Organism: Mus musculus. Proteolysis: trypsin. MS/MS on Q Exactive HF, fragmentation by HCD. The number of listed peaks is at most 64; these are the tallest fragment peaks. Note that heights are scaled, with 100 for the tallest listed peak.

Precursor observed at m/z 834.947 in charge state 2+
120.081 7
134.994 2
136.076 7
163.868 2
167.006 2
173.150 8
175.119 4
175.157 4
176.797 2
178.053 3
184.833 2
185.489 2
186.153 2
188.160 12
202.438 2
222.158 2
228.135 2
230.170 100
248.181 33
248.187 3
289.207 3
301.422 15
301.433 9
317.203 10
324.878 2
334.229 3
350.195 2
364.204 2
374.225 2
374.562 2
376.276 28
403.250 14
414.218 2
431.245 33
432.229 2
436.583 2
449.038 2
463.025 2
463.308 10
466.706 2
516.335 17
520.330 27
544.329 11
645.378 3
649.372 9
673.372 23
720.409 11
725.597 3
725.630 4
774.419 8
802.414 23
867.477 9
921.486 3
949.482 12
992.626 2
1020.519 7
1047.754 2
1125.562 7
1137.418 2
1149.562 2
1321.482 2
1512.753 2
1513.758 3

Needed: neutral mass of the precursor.
Mass (neutral) 1667.879 Da, computed as (m/z − 1.00728) × 2.

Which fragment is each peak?
120.081	imm F
228.135	int NI
230.170	cleaved tag
289.207	a1
317.203	b1
376.276	y1
403.250	a2
414.218	b2-NH3
431.245	b2
463.308	y2
516.335	a3
520.330	y3
544.329	b3
645.378	a4
649.372	y4
673.372	b4
720.409	y5
774.419	a5
802.414	b5
867.477	y6
921.486	a6
949.482	b6
1020.519	b7
1125.562	y8
1149.562	b8

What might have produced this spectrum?
[TMT6plex]-SNIEEFAEGSK[TMT6plex] (high, 99%)

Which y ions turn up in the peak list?
y1, y2, y3, y4, y5, y6 and y8.